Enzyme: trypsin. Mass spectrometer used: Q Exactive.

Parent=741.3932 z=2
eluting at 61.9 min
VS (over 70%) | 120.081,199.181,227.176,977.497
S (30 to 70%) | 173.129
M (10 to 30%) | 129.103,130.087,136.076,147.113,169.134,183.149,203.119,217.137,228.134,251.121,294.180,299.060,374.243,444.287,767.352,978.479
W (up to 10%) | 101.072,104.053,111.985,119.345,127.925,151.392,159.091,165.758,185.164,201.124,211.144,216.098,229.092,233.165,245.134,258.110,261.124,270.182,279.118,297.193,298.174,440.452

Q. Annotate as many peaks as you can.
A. immonium Q (101.072) | immonium M (104.053) | immonium F (120.081) | y1-H2O (129.103) | y1-NH3 (130.087) | y1 (147.113) | LS-CO internal (173.129) | PL-CO internal (183.149) | a2 (199.181) | LS internal (201.124) | PL internal (211.144) | SQ internal (216.098) | b2 (227.176) | FM-CO internal (251.121) | QE internal (258.110) | FM internal (279.118) | y2 (294.180) | PLS internal (298.174) | b3 (374.243) | y6 (767.352) | y8 (977.497)

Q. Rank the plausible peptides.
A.
1. LIFMPLSQEEFK, 99%

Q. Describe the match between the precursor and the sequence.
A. Compared with the calculated m/z (741.3891), the error amounts to +5.6 ppm.

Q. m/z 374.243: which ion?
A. The ion b3 accounts for m/z 374.243: the first 3 residues (LIF), charge 1+.

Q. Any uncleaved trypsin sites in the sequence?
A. Missed cleavages: none.